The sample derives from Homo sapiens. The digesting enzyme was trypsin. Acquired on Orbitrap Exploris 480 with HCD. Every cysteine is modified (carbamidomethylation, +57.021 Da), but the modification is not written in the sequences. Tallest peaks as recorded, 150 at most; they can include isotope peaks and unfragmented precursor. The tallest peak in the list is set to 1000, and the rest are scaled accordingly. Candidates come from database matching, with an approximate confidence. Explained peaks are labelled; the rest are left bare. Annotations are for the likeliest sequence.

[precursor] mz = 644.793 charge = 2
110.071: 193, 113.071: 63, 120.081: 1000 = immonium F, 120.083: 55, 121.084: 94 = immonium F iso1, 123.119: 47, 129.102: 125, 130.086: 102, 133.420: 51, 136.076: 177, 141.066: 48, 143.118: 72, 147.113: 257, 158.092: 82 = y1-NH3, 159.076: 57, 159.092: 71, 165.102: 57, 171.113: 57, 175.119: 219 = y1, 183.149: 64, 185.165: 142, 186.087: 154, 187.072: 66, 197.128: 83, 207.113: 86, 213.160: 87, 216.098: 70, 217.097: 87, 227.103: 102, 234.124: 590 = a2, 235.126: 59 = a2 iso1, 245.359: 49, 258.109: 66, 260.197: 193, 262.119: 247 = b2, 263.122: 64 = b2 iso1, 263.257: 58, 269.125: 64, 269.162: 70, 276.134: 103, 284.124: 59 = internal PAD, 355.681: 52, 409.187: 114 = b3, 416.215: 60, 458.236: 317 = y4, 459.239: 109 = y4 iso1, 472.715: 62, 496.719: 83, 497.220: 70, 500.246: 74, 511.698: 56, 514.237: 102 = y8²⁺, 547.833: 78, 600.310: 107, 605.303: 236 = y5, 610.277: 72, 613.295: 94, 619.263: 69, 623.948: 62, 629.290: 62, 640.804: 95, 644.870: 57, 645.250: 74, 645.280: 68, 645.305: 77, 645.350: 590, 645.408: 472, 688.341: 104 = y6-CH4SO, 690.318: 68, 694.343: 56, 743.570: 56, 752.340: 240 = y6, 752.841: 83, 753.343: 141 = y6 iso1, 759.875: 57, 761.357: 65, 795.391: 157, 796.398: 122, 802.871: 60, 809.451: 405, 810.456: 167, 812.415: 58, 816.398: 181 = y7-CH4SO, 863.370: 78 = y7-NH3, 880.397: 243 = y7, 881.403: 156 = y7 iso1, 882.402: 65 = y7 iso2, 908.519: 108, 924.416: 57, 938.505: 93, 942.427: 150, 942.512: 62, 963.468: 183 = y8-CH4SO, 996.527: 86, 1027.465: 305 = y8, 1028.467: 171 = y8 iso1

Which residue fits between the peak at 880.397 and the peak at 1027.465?
The distance between the peaks is 147.068, which fits the residue mass of phenylalanine (F), 147.068.

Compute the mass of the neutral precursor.
Neutral mass: 1287.571 Da; formula: (m/z − 1.00728) × 2.

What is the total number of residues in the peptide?
10 residues long.

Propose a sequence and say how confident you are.
NFFQM(ox)FPADR
How sure: 0.99

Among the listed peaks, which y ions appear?
y1, y4, y5, y6, y7 and y8.

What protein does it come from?
1-phosphatidylinositol 4,5-bisphosphate phosphodiesterase beta-2 (PLCB2, Q00722), residues 169 to 178.

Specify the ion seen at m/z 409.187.
m/z: 409.187 | Ion: b3 | Description: the first 3 residues (NFF), charge 1+

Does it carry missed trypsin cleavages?
No, none.